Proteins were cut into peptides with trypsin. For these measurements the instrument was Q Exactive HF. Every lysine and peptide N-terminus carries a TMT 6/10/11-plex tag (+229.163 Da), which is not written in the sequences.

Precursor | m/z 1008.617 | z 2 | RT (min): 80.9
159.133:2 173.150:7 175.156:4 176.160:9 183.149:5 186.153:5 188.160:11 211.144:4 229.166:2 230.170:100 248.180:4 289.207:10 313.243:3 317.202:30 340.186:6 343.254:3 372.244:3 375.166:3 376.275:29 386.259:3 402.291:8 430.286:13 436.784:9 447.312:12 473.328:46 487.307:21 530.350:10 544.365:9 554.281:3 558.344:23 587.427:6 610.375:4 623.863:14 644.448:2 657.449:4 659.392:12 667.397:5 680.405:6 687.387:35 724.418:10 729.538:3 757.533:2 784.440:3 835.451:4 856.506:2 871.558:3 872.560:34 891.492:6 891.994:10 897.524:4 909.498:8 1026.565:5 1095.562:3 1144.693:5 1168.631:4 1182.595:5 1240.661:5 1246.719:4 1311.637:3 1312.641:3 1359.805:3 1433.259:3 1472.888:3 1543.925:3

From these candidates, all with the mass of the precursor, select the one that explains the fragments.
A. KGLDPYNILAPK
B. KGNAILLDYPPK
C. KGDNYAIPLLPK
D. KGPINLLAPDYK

The answer is A, KGLDPYNILAPK. Count of matched b and y ions: 15 for A, 5 for B, 6 for C and 3 for D.

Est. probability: 99%
Peak labels:
m/z 230.17: whole tag
m/z 375.17: int. PYN
m/z 376.28: y1
m/z 473.33: y2
m/z 544.37: y3
m/z 587.43: b1
m/z 623.86: b7 2+
m/z 644.45: b2
m/z 657.45: y4
m/z 680.41: b8 2+
m/z 729.54: a3
m/z 757.53: b3
m/z 872.56: b4
m/z 1144.69: y8
m/z 1246.72: b7
m/z 1359.81: b8
m/z 1472.89: b9
m/z 1543.93: b10